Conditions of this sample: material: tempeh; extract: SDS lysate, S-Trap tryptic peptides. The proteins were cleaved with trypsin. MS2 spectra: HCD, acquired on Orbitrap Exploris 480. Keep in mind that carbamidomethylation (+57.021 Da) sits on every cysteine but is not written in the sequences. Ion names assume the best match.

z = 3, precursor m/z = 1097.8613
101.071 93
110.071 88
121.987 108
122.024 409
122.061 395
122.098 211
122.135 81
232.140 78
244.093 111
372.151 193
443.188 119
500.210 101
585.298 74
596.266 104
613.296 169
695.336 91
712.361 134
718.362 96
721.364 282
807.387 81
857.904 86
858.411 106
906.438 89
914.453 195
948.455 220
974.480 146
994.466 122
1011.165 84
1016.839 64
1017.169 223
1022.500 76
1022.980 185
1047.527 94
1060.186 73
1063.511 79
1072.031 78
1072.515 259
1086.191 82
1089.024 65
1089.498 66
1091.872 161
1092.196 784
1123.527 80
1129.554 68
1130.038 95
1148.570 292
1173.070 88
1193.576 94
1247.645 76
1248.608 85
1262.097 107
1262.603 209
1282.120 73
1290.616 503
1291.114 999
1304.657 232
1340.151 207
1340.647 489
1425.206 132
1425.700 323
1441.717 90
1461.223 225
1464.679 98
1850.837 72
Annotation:
imm(Q)	101.071
imm(H)	110.071
y2	232.140
b2	244.093
b3	372.151
b4	443.188
b5	500.210
a6	585.298
b6-NH3	596.266
b6	613.296
b7-NH3	695.336
b7	712.361
y6	718.362
y13^2	721.364
y15^2	807.387
y16^2	857.904
y16^2 isotope	858.411
b9	906.438
y17^2	914.453
y8	948.455
b19^2	994.466
y29^3	1016.839
y29^3 isotope	1017.169
y19^2	1022.500
b20^2	1022.980
y9	1047.527
b21-H2O^2	1063.511
y20^2	1072.031
b21^2	1072.515
p-H2O^3	1091.872
p-NH3^3	1092.196
y21^2	1129.554
y10	1148.570
y22^2	1193.576
y11	1247.645
b12	1248.608
y23^2	1262.097
y23^2 isotope	1262.603
y24-NH3^2	1282.120
y24^2	1290.616
y24^2 isotope	1291.114
y12	1304.657
y25^2	1340.151
y25^2 isotope	1340.647
y27^2	1425.206
y27^2 isotope	1425.700
y13	1441.717
b14	1464.679
b18	1850.837
Best hit: NEQAGLVGHQDVTDITGDHGVTVTETTFHGR (99%)
PTMs: none; Mass error: +2.1 ppm; Explained intensity: 80%; Observed mass: 3290.562 Da; Stretches of unproven order: N1-E2, T13-D14, G17-D18, T24-E25, T26-H29, G30-R31